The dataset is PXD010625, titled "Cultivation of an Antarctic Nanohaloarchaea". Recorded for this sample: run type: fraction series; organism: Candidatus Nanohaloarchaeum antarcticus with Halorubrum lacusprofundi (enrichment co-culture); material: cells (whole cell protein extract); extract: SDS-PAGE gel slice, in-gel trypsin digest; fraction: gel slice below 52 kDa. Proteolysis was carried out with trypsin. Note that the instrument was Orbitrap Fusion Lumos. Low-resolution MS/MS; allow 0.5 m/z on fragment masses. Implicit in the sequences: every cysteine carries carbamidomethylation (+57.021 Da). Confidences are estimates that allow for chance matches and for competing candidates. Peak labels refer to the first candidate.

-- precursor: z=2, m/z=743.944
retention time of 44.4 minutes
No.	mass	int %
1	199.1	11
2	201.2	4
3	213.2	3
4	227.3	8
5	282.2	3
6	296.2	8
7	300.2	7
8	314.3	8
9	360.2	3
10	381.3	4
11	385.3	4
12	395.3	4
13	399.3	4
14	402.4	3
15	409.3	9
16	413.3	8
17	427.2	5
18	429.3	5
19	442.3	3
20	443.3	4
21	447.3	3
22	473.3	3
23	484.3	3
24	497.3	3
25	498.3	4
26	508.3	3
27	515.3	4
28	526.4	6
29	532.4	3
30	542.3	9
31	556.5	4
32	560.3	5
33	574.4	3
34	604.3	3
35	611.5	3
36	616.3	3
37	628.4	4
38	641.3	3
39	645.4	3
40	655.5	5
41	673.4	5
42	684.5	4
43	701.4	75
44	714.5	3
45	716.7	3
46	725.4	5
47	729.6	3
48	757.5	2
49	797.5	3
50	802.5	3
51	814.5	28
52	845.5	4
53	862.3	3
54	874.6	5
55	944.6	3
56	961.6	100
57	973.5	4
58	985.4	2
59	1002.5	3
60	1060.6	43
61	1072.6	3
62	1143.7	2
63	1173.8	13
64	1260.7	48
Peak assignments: 199.1 -> a2, 227.3 -> b2, 296.2 -> b3-18, 314.3 -> b3, 385.3 -> y4-17, 399.3 -> a4, 402.4 -> y4, 409.3 -> b4-18, 427.2 -> b4, 498.3 -> a5, 508.3 -> b5-18, 515.3 -> y5-18, 526.4 -> b5, 604.3 -> y6, 645.4 -> a6, 655.5 -> b6-18, 673.4 -> b6, 701.4 -> y7, 797.5 -> y8-17, 814.5 -> y8, 944.6 -> y9-17, 961.6 -> y9, 1060.6 -> y10, 1173.8 -> y11, 1260.7 -> y12
Best match: LISLVFLPAMGLGR (confidence 0.99)
Modified residues: none
Calculated mass: 1485.8741 Da
Matched intensity: 74%
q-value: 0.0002
Order not fixed by the main ion series: A9-M10, G11-R14